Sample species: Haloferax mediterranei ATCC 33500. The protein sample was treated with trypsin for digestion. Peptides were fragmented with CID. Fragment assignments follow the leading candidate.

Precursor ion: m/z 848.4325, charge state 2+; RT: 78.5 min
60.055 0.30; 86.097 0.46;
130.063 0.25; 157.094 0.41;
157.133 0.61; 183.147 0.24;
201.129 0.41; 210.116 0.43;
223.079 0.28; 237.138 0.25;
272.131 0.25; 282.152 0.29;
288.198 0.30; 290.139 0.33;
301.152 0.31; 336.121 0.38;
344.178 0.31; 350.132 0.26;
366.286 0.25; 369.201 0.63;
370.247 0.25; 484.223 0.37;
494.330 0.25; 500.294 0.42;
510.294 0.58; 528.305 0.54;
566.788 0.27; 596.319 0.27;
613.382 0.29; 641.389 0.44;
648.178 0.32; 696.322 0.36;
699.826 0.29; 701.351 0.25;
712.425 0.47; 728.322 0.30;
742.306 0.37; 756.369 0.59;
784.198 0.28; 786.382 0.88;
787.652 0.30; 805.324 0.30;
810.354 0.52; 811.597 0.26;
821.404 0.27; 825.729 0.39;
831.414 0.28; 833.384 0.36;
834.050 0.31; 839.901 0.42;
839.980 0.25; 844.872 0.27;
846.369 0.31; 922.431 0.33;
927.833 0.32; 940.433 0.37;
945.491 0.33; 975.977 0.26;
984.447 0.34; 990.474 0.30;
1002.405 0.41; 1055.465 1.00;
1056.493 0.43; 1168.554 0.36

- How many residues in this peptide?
  Residues: 15.

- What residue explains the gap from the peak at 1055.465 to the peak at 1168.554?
  For a gap of 113.089, the match is leucine or isoleucine (L/I), with residue mass 113.084.

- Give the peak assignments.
  369.20 (y3 +GHR); 484.22 (y4 +D); 742.31 (y6 +EE); 984.45 (y8 +EI); 1055.47 (y9 +A); 1168.55 (y10 +L); 699.83 (y12^2 +ET); 756.37 (y13^2 +L); 528.31 (b5); 641.39 (b6 +L); 712.43 (b7 +A); 510.29 (b5-18); 157.13 (a2); 344.18 (internal LET); 86.10 (imm(L/I))

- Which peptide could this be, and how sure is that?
  AILETLAEIEEDGHR
Assignment confidence: confident, 99%

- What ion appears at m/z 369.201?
  Identity of m/z 369.201: y3 - the last 3 residues (GHR), charge 1+.

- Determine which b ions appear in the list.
  b5, b6 and b7.